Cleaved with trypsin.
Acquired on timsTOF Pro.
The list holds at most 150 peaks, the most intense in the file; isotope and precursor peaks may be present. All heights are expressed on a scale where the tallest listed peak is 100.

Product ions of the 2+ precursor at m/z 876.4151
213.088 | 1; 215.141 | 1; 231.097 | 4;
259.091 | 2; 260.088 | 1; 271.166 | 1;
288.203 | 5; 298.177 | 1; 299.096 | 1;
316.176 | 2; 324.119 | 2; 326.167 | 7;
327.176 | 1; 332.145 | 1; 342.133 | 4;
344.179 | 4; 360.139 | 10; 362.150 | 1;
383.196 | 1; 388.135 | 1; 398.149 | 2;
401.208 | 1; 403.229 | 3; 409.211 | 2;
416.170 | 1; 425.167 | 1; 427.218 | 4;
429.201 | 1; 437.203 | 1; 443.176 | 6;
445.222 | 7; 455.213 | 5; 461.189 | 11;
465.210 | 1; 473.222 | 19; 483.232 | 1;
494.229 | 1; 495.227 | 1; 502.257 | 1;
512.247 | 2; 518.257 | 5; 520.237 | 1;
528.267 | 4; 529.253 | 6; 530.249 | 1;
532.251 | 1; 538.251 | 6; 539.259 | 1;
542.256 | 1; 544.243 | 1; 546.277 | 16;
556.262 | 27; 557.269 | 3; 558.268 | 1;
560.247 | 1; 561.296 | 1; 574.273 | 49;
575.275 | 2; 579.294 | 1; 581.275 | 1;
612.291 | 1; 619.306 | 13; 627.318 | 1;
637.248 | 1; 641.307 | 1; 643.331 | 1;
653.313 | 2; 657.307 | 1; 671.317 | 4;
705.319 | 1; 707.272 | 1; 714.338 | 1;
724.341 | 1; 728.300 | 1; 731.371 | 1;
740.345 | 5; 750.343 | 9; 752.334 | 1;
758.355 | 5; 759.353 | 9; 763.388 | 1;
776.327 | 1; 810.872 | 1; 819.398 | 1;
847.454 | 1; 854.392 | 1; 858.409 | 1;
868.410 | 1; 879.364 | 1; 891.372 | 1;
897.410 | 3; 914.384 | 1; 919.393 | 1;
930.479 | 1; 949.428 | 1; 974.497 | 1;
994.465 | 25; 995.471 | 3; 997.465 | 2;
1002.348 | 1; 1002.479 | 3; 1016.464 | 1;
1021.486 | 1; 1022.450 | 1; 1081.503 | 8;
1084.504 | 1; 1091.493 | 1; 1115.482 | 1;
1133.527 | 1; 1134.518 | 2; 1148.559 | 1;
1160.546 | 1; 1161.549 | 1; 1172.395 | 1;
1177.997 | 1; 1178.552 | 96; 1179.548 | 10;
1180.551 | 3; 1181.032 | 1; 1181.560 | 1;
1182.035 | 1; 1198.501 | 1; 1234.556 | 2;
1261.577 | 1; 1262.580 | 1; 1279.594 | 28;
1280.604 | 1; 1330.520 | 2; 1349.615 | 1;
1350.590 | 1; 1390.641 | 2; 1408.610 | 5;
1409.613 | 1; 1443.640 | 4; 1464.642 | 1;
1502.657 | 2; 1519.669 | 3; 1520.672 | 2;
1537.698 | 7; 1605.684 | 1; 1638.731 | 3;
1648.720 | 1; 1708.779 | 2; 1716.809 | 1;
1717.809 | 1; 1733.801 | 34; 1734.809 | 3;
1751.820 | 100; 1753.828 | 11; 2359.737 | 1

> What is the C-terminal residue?
That is arginine (R).

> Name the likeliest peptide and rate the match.
LTEETPSPFMTDDLR
Certainty: confident, 99%
Other possibilities: -

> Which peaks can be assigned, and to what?
1751.820  precursor
1178.552  y10
574.273  b5
1279.594  y11
556.262  b5-H2O
994.465  y8
473.222  b4
546.277  a5
619.306  y5
461.189  int TEET
1179.548  y10 M+1
360.139  int TEE
750.343  y6
1081.503  y9
326.167  b3-H2O
1537.698  y13
455.213  b4-H2O
740.345  b7-H2O
758.355  b7
288.203  y2
518.257  y4
344.179  b3
671.317  b6
231.097  int TE
1002.479  b9
403.229  y3
1638.731  y14
1180.551  y10 M+2
897.410  y7
995.471  y8 M+1
1519.669  y13-H2O
557.269  b5-H2O M+1
653.313  b6-H2O
575.275  b5 M+1
1234.556  b11
1520.672  y13-H2O M+1
1390.641  y12-H2O
259.091  int EE
1280.604  y11 M+1
1181.560  y10 M+3
810.872  y14-H2O++
643.331  a6
215.141  b2
1261.577  y11-H2O
1160.546  y10-H2O
1262.580  y11-H2O M+1
532.251  y9-H2O++
581.275  y10-NH3++
1464.642  b13
558.268  b5-H2O M+2
213.088  int TE-H2O
1349.615  b12
1133.527  b10
707.272  int PFMTDD
1161.549  y10-H2O M+1

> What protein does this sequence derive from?
Biotin carboxylase (SAMN05444388_111143, A0A1M5TIG9), residues 238 to 252.

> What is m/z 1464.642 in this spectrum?
That's b13 at m/z 1464.642, in other words the first 13 residues (LTEETPSPFMTDD), charge 1+.

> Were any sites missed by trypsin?
No, none.

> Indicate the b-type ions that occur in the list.
b2, b3, b4, b5, b6, b7, b9, b10, b11, b12 and b13.